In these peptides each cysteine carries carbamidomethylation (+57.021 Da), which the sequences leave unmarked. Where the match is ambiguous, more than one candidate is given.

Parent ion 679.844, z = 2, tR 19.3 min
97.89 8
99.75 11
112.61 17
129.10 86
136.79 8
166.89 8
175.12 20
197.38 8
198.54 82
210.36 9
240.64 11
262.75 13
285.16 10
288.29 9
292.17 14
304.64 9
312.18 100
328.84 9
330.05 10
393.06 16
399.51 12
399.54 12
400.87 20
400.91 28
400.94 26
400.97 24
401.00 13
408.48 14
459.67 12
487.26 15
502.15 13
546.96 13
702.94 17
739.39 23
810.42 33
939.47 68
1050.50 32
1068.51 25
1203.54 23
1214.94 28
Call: YKQEAAQIDHR [confident]
PTMs: none | Matched intensity: 32% | Backbone bonds with an ion: 6 of 10 | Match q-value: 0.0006 | Neutral mass: 1357.673 Da | Order not shown by the fragments: Y1-K2, A6-D9
Peak assignments: [(175.12, "y1"), (292.17, "b2"), (312.18, "y2"), (739.39, "y6"), (810.42, "y7"), (939.47, "y8"), (1050.50, "y9-NH3")]

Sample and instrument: Species sampled: Schistosoma mansoni. Reanalysis of shotgun proteomics data from dissected esophageal fragments of adult Schistosoma mansoni worms, aimed at characterising esophageal gland proteins (such as MEG proteins) as potential vaccine antigens. The original design compared esophageal fragments with the posterior male body as a reference proteome. Sample conditions: material: esophageal fragment of adult worm; time: adult, 45 days after mouse infection. Enzyme used for proteolysis: trypsin. Acquisition instrument: Q Exactive HF.